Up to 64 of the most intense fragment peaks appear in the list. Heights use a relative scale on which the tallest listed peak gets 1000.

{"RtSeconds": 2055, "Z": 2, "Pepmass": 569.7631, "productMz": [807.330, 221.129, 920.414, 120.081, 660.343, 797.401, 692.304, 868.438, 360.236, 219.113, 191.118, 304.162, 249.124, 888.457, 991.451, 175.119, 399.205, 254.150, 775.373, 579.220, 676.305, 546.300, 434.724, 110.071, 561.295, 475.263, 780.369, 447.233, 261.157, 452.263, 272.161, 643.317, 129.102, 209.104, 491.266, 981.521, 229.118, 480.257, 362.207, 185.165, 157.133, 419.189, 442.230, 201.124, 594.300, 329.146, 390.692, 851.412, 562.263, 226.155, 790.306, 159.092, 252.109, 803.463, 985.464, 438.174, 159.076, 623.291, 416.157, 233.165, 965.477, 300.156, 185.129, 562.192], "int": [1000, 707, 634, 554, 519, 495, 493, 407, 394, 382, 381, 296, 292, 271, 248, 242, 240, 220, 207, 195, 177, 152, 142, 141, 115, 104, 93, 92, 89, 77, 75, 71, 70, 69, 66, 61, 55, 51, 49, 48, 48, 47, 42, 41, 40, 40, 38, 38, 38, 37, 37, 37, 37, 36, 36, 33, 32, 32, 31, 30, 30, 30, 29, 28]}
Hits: {"FAIDLC[Carbamidomethyl]DER": "99%"}
Theoretical neutral mass: 1137.5125 Da; Mass error: -0.7 ppm; Matched intensity: 44%; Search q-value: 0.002; Precursor neutral mass: 1137.512 Da; Order not shown by the fragments: none
Assigned peaks: 120.081 is imm. F, 157.133 is AI-CO internal, 175.119 is y1, 185.129 is AI internal, 191.118 is a2, 201.124 is ID-CO internal, 219.113 is b2, 229.118 is ID internal, 300.156 is AID internal, 304.162 is y2, 419.189 is y3, 562.192 is y4-NH3, 579.220 is y4, 692.304 is y5, 790.306 is y6-NH3, 807.330 is y6, 920.414 is y7, 991.451 is y8

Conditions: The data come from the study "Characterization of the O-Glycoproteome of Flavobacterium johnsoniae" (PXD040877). Sampled organism(s): Flavobacterium johnsoniae UW101. Sample details: strain: UW101; extract: SDS-PAGE gel bands, trypsin digest. Protein cleavage by trypsin. The instrument in this experiment was Orbitrap Fusion Lumos.